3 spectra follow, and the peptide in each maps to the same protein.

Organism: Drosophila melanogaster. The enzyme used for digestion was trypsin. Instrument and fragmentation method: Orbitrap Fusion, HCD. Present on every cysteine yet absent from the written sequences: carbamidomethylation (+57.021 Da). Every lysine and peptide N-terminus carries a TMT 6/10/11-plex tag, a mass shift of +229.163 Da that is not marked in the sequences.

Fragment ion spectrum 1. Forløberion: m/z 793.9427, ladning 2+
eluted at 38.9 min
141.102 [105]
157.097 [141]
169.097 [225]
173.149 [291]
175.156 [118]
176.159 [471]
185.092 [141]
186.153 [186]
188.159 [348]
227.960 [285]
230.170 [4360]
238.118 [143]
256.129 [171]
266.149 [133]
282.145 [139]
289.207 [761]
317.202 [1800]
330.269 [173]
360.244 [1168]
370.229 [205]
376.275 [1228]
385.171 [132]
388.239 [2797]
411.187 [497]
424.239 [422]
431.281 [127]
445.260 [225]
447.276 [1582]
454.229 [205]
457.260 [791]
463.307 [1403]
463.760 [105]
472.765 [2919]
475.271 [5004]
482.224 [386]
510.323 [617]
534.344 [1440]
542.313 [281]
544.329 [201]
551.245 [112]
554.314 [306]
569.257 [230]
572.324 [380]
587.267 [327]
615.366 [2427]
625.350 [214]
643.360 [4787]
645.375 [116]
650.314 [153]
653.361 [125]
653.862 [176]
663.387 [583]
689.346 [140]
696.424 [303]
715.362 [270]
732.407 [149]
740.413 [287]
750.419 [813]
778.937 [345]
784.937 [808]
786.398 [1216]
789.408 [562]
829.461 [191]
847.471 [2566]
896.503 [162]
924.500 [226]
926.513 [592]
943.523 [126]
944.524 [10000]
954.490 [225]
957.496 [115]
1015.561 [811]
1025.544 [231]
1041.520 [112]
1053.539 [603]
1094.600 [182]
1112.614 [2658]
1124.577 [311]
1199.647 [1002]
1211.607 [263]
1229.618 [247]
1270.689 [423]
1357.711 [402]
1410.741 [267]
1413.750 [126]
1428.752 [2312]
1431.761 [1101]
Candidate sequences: {"SASPAPPSEASK": 0.99}
Matched peaks:
944.524  y7
475.271  b3
643.360  b5
230.170  cleaved tag
472.765  y7(2+)
388.239  b2
1112.614  y9
847.471  y6
615.366  a5
317.202  b1
447.276  a3
534.344  y3
463.307  y2
376.275  y1
360.244  a2
1199.647  y10
750.419  y5
1015.561  y8
784.937  p-H2O(2+)
457.260  b3-H2O
289.207  a1
1053.539  b9
926.513  y7-H2O
663.387  y4
411.187  int. PPSE
1270.689  y11
424.239  y6(2+)
482.224  int. PPSEA
572.324  b4
1124.577  b10
554.314  b4-H2O
740.413  b6
1211.607  b11
1025.544  a9
569.257  int. PPSEAS
924.500  b8
169.097  int. PA
625.350  b5-H2O
370.229  b2-H2O
544.329  a4
829.461  y6-H2O
1094.600  y9-H2O
256.129  int. ASP
896.503  a8
732.407  y5-H2O
238.118  int. ASP-H2O
157.097  int. SP-CO
185.092  int. SP
282.145  int. PPS
266.149  int. PAP
385.171  int. PSEA
645.375  y4-H2O
141.102  int. PA-CO
463.760  y7-H2O(2+)

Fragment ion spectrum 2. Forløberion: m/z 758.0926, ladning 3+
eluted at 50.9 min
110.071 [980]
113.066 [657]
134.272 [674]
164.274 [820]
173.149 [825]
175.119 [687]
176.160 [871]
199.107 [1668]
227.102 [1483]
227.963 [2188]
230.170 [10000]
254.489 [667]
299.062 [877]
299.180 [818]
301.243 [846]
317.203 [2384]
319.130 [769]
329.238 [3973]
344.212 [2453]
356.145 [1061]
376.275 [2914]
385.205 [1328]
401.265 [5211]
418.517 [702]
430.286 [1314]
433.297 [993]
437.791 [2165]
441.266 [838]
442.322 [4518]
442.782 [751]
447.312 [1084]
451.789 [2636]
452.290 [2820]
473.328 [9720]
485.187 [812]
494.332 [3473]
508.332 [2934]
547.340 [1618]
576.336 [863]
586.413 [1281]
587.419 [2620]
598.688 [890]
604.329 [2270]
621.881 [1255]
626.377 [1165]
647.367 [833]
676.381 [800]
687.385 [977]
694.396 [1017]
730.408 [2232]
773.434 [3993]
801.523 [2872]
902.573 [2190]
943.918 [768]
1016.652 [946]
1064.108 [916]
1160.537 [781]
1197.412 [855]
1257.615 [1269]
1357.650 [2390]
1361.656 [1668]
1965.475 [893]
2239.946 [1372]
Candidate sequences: {"KVDTIPEEEPENGK": 0.99}
Matched peaks:
230.170  cleaved tag
401.265  b3(2+)
773.434  y5
508.332  b5(2+)
376.275  y1
801.523  b3
452.290  b4(2+) iso1
451.789  b4(2+)
902.573  b4
547.340  y3
1257.615  y9
356.145  int. PEE
433.297  y2
485.187  int. PEEE
676.381  y4
442.782  b4-H2O(2+)

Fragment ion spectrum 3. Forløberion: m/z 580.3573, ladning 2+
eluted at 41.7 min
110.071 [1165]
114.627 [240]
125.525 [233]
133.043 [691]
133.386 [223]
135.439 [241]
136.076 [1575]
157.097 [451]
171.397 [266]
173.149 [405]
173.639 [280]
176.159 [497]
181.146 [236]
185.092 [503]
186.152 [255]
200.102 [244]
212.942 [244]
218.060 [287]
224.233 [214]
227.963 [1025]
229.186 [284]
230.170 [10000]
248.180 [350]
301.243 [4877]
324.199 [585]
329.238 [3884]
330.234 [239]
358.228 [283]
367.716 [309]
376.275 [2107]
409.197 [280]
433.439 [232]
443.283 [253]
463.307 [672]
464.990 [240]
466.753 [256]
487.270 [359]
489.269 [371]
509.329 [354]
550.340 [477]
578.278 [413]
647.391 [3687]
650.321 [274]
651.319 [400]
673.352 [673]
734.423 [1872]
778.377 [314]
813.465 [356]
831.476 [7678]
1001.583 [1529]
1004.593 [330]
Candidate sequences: {"VPSPSSK": 0.99}
Matched peaks:
230.170  cleaved tag
831.476  y6
301.243  a1
329.238  b1
647.391  y4
376.275  y1
734.423  y5
463.307  y2
324.199  y4(2+)
185.092  int. PS
550.340  y3
157.097  int. PS-CO
813.465  y6-H2O
367.716  y5(2+)

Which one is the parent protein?
Acinus, isoform A (Acn, Q9VJ12).

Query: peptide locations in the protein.
KVDTIPEEEPENGK (101-114), VPSPSSK (195-201), SASPAPPSEASK (367-378).

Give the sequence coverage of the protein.
4% (33 of 739 residues).